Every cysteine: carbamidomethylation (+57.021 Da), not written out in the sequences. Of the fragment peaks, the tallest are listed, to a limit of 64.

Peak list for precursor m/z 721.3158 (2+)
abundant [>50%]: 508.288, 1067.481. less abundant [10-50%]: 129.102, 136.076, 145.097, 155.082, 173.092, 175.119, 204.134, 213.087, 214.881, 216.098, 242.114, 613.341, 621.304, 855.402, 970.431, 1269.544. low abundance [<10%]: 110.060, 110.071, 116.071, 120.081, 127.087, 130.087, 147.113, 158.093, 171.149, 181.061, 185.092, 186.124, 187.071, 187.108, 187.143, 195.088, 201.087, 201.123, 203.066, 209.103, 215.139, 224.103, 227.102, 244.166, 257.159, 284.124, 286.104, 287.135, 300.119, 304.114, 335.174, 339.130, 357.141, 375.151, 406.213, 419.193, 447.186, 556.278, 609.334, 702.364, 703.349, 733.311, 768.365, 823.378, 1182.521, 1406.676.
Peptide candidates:
1. ATSDPDSFSQAMGK	99%
Formula: C59H92N16O24S
Monoisotopic mass: 1440.6191 Da
Precursor mass error: -1.4 ppm
Cleavages seen: 11 of 13
Protein: Shikimate kinase (LOC100828792, I1HC64)
Species: Brachypodium distachyon
Neutral mass: 1440.617 Da
Residues the ladder does not order: A1-T2, S9-Q10
Marked peaks: y1 = 147.113 | y2 = 204.134 | y3 = 335.174 | y4 = 406.213 | y6 = 621.304 | y7 = 768.365 | y8 = 855.402 | y9 = 970.431 | y10 = 1067.481 | y11 = 1182.521 | y12 = 1269.544 | b2 = 173.092 | b4 = 375.151 | y1-18 = 129.102 | y1-17 = 130.087 | y2-18 = 186.124 | y2-17 = 187.108 | b2-18 = 155.082 | b3-18 = 242.114 | b4-18 = 357.141 | a2 = 145.097 | internal DP-28 = 185.092 | internal SD = 203.066 | internal DP = 213.087 | internal SQ = 216.098 | internal TSD-18 = 286.104 | internal SQA = 287.135 | internal SDP = 300.119 | internal TSD = 304.114 | internal PDSF = 447.186 | immonium F = 120.081

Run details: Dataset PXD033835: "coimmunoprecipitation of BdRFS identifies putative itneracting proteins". Sample source (organism): Brachypodium distachyon. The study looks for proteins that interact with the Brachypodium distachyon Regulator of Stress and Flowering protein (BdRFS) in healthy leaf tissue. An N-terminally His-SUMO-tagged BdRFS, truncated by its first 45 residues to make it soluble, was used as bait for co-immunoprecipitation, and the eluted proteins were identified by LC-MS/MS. Protein digestion was performed with trypsin. Instrument of acquisition: Q Exactive HF. The software merged each recognised isotope cluster into one peak at charge 1.